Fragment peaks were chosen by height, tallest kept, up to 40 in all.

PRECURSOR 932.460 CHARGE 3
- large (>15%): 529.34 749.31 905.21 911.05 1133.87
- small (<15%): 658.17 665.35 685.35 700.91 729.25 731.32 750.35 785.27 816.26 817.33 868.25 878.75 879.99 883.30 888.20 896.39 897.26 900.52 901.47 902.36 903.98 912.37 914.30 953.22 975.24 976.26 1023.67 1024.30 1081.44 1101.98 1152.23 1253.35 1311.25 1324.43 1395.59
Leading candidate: [TMT6plex]-M[Oxidation]ATSIPEPEGAAAATAQHSAEPWAR
Posterior probability: 99%
Calculated monoisotopic mass: 2794.3547 Da
Backbone bonds with an ion: 12 of 24
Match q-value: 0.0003
From protein: Melanoma-associated antigen D4 (MAGED4, Q96JG8)
Residues whose order the peaks leave open: M1-I5, P6-E7, P8-A12, P22-R25
Peak identities: 529.34 = y4, 658.17 = y5, 700.91 = b12++, 729.25 = y6, 731.32 = b5-H2O, 749.31 = b5, 750.35 = b5 isotope, 816.26 = y7, 817.33 = y7 isotope, 911.05 = y18++, 953.22 = y8, 975.24 = b7 or y19++, 1023.67 = y20++, 1081.44 = y9, 1133.87 = b21++, 1152.23 = y10, 1253.35 = y11, 1324.43 = y12, 1395.59 = y13

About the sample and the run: The sample was obtained from Homo sapiens. The sample: run type: fraction series; material: hiPSC-derived pancreatic endocrine cells and adult pancreatic islets (mixed in TMT pool); extract: basic pH reversed-phase peptide fraction. Proteins were digested with trypsin. These are CID spectra acquired on Orbitrap Fusion. Fragment m/z values are accurate only to about 0.5.